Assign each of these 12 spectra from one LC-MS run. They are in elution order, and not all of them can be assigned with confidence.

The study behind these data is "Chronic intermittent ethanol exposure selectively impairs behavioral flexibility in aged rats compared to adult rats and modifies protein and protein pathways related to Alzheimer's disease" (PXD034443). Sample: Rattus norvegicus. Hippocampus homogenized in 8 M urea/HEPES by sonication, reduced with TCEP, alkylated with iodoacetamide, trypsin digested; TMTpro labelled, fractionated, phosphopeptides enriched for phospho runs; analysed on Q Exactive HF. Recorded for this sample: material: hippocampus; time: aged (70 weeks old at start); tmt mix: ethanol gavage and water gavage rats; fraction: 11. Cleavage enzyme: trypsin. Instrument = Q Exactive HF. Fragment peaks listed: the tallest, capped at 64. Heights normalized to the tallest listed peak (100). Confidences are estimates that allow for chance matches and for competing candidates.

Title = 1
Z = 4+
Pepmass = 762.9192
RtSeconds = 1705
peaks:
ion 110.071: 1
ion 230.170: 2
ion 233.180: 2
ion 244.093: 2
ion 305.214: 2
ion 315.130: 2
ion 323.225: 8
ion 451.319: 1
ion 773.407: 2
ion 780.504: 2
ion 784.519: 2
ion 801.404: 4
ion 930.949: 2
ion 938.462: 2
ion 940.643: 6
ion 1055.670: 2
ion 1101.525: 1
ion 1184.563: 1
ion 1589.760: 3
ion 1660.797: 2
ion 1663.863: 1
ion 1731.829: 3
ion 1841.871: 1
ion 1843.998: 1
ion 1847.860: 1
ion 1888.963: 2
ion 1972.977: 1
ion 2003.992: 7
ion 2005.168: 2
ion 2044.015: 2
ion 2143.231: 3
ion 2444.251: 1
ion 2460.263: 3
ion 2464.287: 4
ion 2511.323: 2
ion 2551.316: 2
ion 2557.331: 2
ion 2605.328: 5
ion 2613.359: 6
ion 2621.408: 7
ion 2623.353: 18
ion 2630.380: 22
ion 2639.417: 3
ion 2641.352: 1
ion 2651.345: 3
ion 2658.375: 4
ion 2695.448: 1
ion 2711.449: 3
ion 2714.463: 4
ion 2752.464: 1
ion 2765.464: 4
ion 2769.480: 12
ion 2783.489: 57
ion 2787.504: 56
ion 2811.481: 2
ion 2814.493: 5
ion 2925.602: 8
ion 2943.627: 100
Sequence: unidentified

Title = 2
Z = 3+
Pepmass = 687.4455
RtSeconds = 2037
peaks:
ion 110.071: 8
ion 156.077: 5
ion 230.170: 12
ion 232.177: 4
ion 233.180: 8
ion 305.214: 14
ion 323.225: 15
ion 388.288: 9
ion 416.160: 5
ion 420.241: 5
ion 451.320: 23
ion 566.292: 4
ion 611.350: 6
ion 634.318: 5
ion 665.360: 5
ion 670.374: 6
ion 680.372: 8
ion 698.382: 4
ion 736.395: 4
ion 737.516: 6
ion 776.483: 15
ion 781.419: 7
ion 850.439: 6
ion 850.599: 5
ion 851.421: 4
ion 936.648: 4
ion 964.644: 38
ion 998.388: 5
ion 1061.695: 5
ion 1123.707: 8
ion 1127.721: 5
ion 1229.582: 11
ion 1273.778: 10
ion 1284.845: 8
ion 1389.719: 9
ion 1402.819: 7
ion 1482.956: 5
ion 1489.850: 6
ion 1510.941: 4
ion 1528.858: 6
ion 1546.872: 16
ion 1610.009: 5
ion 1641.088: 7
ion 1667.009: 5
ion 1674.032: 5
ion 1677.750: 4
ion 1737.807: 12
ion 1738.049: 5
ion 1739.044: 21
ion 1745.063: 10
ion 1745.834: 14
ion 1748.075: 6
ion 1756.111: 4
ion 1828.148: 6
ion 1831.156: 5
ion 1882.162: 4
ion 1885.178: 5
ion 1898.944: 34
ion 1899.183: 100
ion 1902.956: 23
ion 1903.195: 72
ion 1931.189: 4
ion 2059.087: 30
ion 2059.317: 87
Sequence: (tmtpro)-DK(tmtpro)K(tmtpro)PEVK(tmtpro)
Probability correct: 85%
Could also be: none found
Formula: C69[13C]28H166N14[15N]8O24; Species: Rattus norvegicus
Fragment annotation: 305.214 (whole tag); 420.241 (b1); 451.320 (y1); 776.483 (y4); 1284.845 (b3); 1510.941 (b5); 1610.009 (b6); 1641.088 (y6)

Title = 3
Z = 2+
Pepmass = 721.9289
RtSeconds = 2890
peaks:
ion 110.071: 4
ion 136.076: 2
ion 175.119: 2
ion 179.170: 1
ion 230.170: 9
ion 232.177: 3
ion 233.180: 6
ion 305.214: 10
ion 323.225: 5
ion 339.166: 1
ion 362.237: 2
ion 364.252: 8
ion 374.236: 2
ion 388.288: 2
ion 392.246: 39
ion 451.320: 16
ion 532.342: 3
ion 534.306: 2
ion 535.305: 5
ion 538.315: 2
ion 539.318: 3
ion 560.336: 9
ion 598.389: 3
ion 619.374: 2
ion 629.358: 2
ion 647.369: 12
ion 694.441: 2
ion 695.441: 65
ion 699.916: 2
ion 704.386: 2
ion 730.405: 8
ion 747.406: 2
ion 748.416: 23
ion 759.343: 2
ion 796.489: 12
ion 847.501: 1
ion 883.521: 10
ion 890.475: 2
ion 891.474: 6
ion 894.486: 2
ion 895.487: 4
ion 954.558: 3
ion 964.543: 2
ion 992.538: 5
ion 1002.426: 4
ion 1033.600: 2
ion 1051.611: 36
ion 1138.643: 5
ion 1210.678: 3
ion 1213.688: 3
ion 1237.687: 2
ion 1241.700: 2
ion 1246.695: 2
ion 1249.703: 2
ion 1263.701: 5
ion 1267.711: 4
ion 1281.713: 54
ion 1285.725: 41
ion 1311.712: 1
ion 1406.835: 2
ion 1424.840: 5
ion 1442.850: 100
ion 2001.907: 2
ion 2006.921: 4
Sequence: (tmtpro)-SPASTPFK(tmtpro)
Probability correct: 99%
Could also be: none found
Formula: C54[13C]14H109N11[15N]4O18; Species: Rattus norvegicus
Fragment annotation: 305.214 (whole tag); 364.252 (a1); 392.246 (b1); 451.320 (y1); 532.342 (a3); 560.336 (b3); 598.389 (y2); 619.374 (a4); 629.358 (b4-H2O); 647.369 (b4); 695.441 (y3); 730.405 (b5-H2O); 748.416 (b5); 796.489 (y4); 883.521 (y5); 954.558 (y6); 964.543 (a7); 992.538 (b7); 1033.600 (y7-H2O); 1051.611 (y7); 1442.850 (parent)

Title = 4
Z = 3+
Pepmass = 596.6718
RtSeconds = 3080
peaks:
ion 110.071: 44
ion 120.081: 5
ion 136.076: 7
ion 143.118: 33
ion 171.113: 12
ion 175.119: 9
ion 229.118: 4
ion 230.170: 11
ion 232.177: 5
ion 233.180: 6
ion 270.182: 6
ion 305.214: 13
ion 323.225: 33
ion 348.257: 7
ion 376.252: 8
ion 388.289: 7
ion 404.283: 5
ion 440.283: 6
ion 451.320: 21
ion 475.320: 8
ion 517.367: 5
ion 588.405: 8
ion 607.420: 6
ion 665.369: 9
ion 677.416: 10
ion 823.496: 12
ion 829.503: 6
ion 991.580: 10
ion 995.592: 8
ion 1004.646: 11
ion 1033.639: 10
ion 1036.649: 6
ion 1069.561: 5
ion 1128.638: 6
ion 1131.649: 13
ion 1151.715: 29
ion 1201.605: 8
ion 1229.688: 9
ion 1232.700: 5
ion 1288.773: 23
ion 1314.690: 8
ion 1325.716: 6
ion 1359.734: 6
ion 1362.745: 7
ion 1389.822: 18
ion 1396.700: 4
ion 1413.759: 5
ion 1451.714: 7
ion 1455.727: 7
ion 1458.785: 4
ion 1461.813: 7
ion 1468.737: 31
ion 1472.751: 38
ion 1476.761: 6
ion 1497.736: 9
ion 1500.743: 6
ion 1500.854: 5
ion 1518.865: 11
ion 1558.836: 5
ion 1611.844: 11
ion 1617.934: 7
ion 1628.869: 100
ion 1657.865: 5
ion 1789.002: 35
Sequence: (tmtpro)-AVLMMDSEK(tmtpro)R
Probability correct: 90%
Could also be: none found
Formula: C64[13C]14H136N16[15N]4O22S2
Fragment annotation: 175.119 (y1); 305.214 (whole tag); 348.257 (a1); 376.252 (b1); 475.320 (b2); 588.405 (b3); 607.420 (y2); 823.496 (y4); 1069.561 (y6)

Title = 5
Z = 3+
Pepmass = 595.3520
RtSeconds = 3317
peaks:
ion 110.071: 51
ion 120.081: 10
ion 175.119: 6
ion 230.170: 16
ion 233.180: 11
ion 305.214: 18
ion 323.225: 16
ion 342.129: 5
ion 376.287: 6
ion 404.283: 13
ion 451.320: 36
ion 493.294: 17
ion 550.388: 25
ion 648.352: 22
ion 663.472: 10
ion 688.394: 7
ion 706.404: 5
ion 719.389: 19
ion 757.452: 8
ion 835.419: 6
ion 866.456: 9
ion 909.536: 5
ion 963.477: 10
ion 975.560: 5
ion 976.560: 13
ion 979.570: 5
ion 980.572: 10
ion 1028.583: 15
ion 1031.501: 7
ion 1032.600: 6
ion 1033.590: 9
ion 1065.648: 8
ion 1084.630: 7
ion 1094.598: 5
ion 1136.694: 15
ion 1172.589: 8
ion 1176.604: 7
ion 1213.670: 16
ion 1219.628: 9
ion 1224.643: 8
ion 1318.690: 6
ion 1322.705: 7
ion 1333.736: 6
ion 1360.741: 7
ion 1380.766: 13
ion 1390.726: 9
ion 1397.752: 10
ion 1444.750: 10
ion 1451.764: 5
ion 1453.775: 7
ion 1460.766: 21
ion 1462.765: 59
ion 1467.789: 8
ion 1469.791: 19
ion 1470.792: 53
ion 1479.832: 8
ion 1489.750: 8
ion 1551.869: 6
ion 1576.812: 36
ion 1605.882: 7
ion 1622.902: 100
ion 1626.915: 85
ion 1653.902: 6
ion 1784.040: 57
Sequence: no reliable match

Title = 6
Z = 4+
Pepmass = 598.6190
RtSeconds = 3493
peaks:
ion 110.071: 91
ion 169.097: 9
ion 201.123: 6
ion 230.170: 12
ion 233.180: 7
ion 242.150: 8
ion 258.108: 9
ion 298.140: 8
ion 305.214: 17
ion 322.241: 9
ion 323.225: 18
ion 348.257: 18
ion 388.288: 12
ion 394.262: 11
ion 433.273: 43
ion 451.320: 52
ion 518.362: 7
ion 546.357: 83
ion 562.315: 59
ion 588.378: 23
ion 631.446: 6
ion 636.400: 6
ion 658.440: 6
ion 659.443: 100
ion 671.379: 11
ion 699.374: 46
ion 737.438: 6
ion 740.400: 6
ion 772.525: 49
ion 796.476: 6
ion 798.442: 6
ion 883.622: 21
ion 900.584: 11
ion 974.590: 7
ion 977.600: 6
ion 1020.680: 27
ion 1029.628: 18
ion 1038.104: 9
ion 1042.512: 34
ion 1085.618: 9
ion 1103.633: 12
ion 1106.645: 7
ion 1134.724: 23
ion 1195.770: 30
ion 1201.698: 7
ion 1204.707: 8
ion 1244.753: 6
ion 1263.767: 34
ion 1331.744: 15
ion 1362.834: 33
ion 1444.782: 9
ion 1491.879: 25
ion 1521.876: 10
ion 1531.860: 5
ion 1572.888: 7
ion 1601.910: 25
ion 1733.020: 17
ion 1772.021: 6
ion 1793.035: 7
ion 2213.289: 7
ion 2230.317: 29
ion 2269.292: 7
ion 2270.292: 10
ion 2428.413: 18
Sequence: (tmtpro)-QLLLQEVENHK(tmtpro)K(tmtpro)
Probability correct: 99%
Could also be: none found
Formula: C89[13C]21H186N22[15N]6O29; Species: Rattus norvegicus
Fragment annotation: 110.071 (H immonium); 242.150 (internal-LQ); 258.108 (internal-QE); 305.214 (whole tag); 433.273 (b1); 451.320 (y1); 518.362 (a2); 546.357 (b2); 631.446 (a3); 659.443 (b3); 737.438 (y7-H2O^2); 772.525 (b4); 883.622 (y2); 900.584 (b5); 1020.680 (y3); 1029.628 (b6); 1134.724 (y4); 1263.767 (y5); 1362.834 (y6); 1491.879 (y7); 1733.020 (y9)

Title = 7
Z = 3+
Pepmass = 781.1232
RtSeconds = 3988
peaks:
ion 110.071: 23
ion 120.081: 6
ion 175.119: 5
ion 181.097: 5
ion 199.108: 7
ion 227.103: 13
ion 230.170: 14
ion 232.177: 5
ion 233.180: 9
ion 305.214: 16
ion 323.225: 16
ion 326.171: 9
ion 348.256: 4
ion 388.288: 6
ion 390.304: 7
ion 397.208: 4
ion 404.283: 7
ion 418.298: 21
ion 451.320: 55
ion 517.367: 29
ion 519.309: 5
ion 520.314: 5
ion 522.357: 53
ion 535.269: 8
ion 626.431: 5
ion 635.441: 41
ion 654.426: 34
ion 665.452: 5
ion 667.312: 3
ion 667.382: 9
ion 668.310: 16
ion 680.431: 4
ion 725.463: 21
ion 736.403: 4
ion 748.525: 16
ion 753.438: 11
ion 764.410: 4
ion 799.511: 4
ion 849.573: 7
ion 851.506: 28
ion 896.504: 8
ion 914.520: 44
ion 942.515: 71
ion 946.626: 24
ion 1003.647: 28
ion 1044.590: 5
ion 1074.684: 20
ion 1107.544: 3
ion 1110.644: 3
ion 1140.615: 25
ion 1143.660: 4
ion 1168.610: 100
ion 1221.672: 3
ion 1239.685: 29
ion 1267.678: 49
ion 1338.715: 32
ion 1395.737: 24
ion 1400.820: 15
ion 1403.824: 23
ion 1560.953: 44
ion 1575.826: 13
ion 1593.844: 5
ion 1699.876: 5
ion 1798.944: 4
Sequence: (tmtpro)-IVHAGC(cam)PEVAGPTLLAK(tmtpro)
Probability correct: 99%
Could also be: none found
Formula: C93[13C]14H179N23[15N]4O28S; Species: Rattus norvegicus
Fragment annotation: 110.071 (H immonium); 181.097 (internal-PT-H2O); 199.108 (internal-PT); 227.103 (internal-PE); 305.214 (whole tag); 326.171 (internal-PEV); 390.304 (a1); 397.208 (internal-PEVA); 418.298 (b1); 451.320 (y1); 517.367 (b2); 522.357 (y2); 626.431 (a3); 635.441 (y3); 654.426 (b3); 725.463 (b4); 748.525 (y4); 849.573 (y5); 914.520 (a6); 942.515 (b6); 946.626 (y6); 1003.647 (y7); 1074.684 (y8); 1140.615 (a8); 1168.610 (b8); 1239.685 (a9); 1267.678 (b9); 1338.715 (b10); 1395.737 (b11); 1575.826 (b13-H2O); 1593.844 (b13)
Probable co-eluting peptide: (tmtpro)-LVYTDTIK(tmtpro) [z=2] - 665.452 (y3); 680.431 (b3); 896.504 (b5); 1044.590 (y6); 1110.644 (b7); 1143.660 (y7)

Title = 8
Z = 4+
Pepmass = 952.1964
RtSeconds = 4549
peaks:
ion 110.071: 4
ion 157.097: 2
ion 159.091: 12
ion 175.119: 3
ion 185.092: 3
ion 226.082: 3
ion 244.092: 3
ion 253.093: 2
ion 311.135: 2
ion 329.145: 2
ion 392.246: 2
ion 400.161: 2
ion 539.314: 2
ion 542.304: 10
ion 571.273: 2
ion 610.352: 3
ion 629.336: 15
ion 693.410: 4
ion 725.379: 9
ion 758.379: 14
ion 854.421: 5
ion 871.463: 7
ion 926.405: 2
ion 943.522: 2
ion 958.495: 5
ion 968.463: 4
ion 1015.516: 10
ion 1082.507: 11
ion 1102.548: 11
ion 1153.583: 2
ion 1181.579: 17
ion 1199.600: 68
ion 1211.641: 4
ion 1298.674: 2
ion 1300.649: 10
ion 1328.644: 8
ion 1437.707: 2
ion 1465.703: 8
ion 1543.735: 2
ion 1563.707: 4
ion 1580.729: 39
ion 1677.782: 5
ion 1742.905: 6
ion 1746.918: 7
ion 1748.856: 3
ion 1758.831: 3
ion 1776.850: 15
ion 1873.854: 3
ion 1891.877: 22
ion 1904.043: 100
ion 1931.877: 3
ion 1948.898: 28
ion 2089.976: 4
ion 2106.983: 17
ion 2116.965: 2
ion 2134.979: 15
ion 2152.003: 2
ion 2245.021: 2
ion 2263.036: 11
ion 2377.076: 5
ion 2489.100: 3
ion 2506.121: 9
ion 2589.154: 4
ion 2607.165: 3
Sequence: (tmtpro)-SFADENNVFHDPVDGWQNETPSGSLESPAQAR
Probability correct: 99%
Could also be: none found
Formula: C158[13C]7H242N44[15N]2O58
Fragment annotation: 110.071 (H immonium); 157.097 (internal-PS-CO); 159.091 (W immonium); 175.119 (y1); 185.092 (internal-PS); 226.082 (internal-EN-H2O); 244.092 (internal-EN); 253.093 (internal-HD); 329.145 (internal-PSGS); 392.246 (b1); 400.161 (internal-FHD); 539.314 (b2); 542.304 (y5); 571.273 (internal-PSGSLE); 610.352 (b3); 629.336 (y6); 725.379 (b4); 758.379 (y7); 854.421 (b5); 871.463 (y8); 958.495 (y9); 968.463 (b6); 1015.516 (y10); 1082.507 (b7); 1102.548 (y11); 1153.583 (a8); 1181.579 (b8); 1199.600 (y12); 1300.649 (y13); 1328.644 (b9); 1437.707 (a10); 1465.703 (b10); 1543.735 (y15); 1563.707 (b11-NH3); 1580.729 (b11); 1677.782 (b12); 1748.856 (a13); 1758.831 (b13-H2O); 1776.850 (b13); 1873.854 (b14-H2O); 1891.877 (b14); 1931.877 (b15-NH3); 1948.898 (b15); 2106.983 (a16); 2116.965 (b16-H2O); 2134.979 (b16); 2245.021 (b17-H2O); 2263.036 (b17); 2377.076 (b18); 2489.100 (b19-NH3); 2506.121 (b19); 2589.154 (b20-H2O); 2607.165 (b20)

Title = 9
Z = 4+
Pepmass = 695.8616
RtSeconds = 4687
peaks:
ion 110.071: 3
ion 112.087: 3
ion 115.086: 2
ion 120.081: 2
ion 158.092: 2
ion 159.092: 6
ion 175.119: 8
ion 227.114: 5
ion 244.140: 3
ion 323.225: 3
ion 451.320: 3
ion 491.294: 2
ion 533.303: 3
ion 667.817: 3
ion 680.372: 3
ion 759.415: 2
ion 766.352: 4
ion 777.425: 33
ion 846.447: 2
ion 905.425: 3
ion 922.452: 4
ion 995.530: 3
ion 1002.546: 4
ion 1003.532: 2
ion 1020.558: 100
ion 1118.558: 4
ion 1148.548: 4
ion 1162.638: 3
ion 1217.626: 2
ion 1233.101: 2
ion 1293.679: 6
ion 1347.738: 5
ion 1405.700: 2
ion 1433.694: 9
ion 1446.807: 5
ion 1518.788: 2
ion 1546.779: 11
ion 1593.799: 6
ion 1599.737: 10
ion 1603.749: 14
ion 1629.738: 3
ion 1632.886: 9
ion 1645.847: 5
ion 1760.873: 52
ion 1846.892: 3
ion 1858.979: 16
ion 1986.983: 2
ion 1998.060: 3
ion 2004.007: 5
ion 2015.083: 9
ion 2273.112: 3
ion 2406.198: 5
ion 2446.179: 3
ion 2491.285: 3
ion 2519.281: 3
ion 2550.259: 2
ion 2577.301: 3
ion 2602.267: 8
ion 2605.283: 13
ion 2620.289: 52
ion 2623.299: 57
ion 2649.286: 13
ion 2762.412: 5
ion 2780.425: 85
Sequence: (tmtpro)-WC(cam)DRPEWVLVDSRPFASLSR
Probability correct: 99%
Could also be: none found
Formula: C119[13C]7H191N33[15N]2O34S; Species: Rattus norvegicus
Fragment annotation: 112.087 (R-NH3 immonium); 120.081 (F immonium); 158.092 (y1-NH3); 159.092 (W immonium); 175.119 (y1); 244.140 (y2-H2O); 491.294 (b1); 533.303 (y5); 667.817 (b7^2); 680.372 (y6); 759.415 (y7-H2O); 766.352 (b3); 777.425 (y7); 905.425 (b4-NH3); 922.452 (b4); 1002.546 (y9-H2O); 1003.532 (y9-NH3); 1020.558 (y9); 1118.558 (y10-NH3); 1148.548 (b6); 1217.626 (y11-NH3); 1347.738 (y12); 1405.700 (a8); 1433.694 (b8); 1446.807 (y13); 1518.788 (a9); 1546.779 (b9); 1632.886 (y14); 1645.847 (b10); 1760.873 (b11); 1858.979 (y16); 1986.983 (b13-NH3); 1998.060 (y17-NH3); 2004.007 (b13); 2015.083 (y17); 2273.112 (y19-NH3); 2406.198 (b17); 2491.285 (a18); 2519.281 (b18); 2780.425 (parent)

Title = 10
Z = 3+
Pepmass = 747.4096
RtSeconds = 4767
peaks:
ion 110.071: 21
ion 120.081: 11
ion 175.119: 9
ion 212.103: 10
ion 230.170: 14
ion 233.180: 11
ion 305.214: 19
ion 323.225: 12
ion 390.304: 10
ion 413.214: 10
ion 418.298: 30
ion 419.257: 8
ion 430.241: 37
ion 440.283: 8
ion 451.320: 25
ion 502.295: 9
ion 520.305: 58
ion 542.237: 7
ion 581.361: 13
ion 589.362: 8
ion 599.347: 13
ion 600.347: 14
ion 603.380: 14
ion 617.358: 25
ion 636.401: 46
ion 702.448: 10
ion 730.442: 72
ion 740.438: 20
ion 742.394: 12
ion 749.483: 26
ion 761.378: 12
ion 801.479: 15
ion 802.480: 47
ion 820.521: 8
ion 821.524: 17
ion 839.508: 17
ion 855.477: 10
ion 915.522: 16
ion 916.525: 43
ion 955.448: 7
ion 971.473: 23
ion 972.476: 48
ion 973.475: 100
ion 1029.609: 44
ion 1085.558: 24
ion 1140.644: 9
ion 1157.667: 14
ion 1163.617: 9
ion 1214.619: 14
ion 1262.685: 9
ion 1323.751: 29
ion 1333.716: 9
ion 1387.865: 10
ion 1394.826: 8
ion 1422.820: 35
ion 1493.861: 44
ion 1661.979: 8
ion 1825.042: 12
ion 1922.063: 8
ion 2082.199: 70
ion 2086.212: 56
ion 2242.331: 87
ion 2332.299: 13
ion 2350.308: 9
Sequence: (tmtpro)-NTPLANLQIPNC(cam)GLPSAR
Probability correct: 99%
Could also be: none found
Formula: C90[13C]7H163N27[15N]2O29S
Fragment annotation: 175.119 (y1); 305.214 (whole tag); 413.214 (y4-NH3); 419.257 (b1); 430.241 (y4); 502.295 (b2-H2O); 520.305 (b2); 542.237 (internal-PNC(cam)GL); 589.362 (a3); 599.347 (b3-H2O); 600.347 (y6); 617.358 (b3); 702.448 (a4); 730.442 (b4); 801.479 (b5); 915.522 (b6); 971.473 (y9)

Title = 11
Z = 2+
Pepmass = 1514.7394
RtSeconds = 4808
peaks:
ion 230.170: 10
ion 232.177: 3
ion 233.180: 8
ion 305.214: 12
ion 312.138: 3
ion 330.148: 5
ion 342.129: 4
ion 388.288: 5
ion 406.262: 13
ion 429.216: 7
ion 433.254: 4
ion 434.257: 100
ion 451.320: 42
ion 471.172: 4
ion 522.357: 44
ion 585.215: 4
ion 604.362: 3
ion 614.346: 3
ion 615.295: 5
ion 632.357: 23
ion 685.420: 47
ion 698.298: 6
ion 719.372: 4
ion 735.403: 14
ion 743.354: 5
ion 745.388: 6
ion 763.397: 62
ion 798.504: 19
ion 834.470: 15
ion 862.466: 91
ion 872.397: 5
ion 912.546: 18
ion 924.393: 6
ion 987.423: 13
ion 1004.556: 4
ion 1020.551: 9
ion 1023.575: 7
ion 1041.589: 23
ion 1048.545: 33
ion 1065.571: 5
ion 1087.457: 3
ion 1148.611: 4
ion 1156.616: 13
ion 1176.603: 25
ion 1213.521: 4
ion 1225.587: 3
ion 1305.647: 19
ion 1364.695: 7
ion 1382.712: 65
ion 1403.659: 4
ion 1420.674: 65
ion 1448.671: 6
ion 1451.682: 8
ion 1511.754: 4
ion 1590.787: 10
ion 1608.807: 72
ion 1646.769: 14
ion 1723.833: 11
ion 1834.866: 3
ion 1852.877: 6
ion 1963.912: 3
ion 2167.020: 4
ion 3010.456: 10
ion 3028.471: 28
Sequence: (tmtpro)-EPTMVWQEDPEPEDENLYAK(tmtpro)
Probability correct: 99%
Could also be: none found
Formula: C122[13C]14H204N26[15N]4O45S; Species: Rattus norvegicus
Fragment annotation: 305.214 (whole tag); 312.138 (internal-PTM-H2O); 330.148 (internal-PTM); 342.129 (internal-EDP); 406.262 (a1); 429.216 (internal-PTMV); 434.257 (b1); 451.320 (y1); 471.172 (internal-EDPE); 522.357 (y2); 585.215 (internal-PEDEN); 604.362 (a3); 614.346 (b3-H2O); 615.295 (internal-PTMVW); 632.357 (b3); 685.420 (y3); 698.298 (internal-PEDENL); 735.403 (a4); 743.354 (internal-PTMVWQ); 745.388 (b4-H2O); 763.397 (b4); 798.504 (y4); 834.470 (a5); 862.466 (b5); 912.546 (y5); 1020.551 (a6); 1023.575 (y6-H2O); 1041.589 (y6); 1048.545 (b6); 1148.611 (a7); 1156.616 (y7); 1176.603 (b7); 1305.647 (b8); 1364.695 (y9-H2O); 1382.712 (y9); 1403.659 (b9-NH3); 1420.674 (b9); 1511.754 (y10); 1590.787 (y11-H2O); 1608.807 (y11); 1646.769 (b11); 1723.833 (y12); 1834.866 (y13-H2O); 1852.877 (y13); 1963.912 (y14-NH3); 2167.020 (y15); 3028.471 (parent)

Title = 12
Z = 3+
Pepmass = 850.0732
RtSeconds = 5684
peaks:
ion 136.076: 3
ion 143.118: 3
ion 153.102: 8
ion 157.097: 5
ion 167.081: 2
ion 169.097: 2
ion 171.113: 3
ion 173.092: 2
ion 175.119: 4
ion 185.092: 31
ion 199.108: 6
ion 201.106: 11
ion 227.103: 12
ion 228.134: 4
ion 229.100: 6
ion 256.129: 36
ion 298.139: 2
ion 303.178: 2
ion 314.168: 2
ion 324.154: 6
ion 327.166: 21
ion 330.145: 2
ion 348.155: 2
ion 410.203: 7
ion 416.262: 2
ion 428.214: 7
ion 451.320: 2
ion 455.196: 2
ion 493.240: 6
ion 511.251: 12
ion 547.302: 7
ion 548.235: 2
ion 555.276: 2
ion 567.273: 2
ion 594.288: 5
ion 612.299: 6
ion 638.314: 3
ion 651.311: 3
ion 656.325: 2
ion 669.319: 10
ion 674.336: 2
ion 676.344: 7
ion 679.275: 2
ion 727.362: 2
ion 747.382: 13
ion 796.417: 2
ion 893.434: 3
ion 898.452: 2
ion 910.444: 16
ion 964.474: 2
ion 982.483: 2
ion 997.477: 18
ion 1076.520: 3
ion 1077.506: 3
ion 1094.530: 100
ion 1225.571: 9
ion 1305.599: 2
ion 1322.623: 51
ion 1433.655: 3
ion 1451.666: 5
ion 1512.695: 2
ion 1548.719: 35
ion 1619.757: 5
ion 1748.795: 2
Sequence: (ac)-AAAATTTGLEAPEPMPSYAEMLQR
Probability correct: 99%
Could also be: none found
Formula: C109H174N28O38S2; Species: Rattus norvegicus
Fragment annotation: 136.076 (Y immonium); 143.118 (internal-GL-CO); 157.097 (a2); 167.081 (b2-H2O); 169.097 (internal-AP); 171.113 (internal-GL); 173.092 (internal-AT); 175.119 (y1); 185.092 (b2); 199.108 (internal-PE-CO); 201.106 (internal-PM-CO); 227.103 (internal-PE); 228.134 (a3); 229.100 (internal-PM); 256.129 (b3); 298.139 (internal-EAP); 303.178 (y2); 324.154 (internal-PEP); 327.166 (b4); 330.145 (internal-PSY-H2O); 348.155 (internal-PSY); 410.203 (b5-H2O); 416.262 (y3); 428.214 (b5); 455.196 (internal-PEPM); 511.251 (b6-H2O); 547.302 (y4); 548.235 (internal-PSYAE); 612.299 (b7-H2O); 669.319 (b8-H2O); 676.344 (y5); 679.275 (internal-PSYAEM); 747.382 (y6); 910.444 (y7); 982.483 (b11-H2O); 997.477 (y8); 1076.520 (y9-H2O); 1077.506 (y9-NH3); 1094.530 (y9); 1225.571 (y10); 1305.599 (y11-NH3); 1322.623 (y11); 1433.655 (y12-H2O); 1451.666 (y12); 1548.719 (y13); 1619.757 (y14); 1748.795 (y15)